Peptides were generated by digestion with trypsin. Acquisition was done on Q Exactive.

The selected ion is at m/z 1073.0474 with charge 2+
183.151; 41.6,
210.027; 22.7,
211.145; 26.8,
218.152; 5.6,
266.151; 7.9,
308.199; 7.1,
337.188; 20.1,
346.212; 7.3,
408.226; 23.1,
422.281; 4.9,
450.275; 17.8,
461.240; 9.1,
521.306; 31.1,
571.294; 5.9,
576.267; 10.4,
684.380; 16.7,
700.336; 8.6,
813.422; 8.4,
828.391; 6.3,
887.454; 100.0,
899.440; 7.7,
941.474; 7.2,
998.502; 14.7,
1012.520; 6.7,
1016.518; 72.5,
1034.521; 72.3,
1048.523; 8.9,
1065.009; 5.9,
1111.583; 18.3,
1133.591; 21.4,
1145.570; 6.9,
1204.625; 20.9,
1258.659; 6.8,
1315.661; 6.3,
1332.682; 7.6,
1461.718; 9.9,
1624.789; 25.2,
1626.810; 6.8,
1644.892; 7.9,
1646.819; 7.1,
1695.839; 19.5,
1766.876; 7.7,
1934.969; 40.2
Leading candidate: LPPAAAYEQAVFPTLDDQAK, probability 99%
Modified residues: none
Calculated monoisotopic mass: 2144.0790 Da
Mass error: +0.6 ppm
Share of listed intensity explained: 87%
Bonds covered: 16 of 19
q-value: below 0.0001
Residues whose order the peaks leave open: P13-L15, A19-K20
Ions assigned: 887.454 [y8], 1016.518 [y19(2+)], 1034.521 [y9], 183.151 [a2], 1934.969 [y18], 521.306 [b6], 211.145 [b2], 1624.789 [y14], 408.226 [int. PPAAA], 1133.591 [y10], 1204.625 [y11], 337.188 [int. PPAA], 1695.839 [y15], 1111.583 [b11], 450.275 [b5], 684.380 [b7], 576.267 [y5], 1461.718 [y13], 461.240 [y4], 813.422 [b8], 266.151 [int. PPA], 1766.876 [y16], 1332.682 [y12], 346.212 [y3], 941.474 [b9], 308.199 [b3], 1258.659 [b12], 1012.520 [b10], 1315.661 [y12-NH3], 571.294 [int. PPAAAY], 218.152 [y2], 422.281 [a5]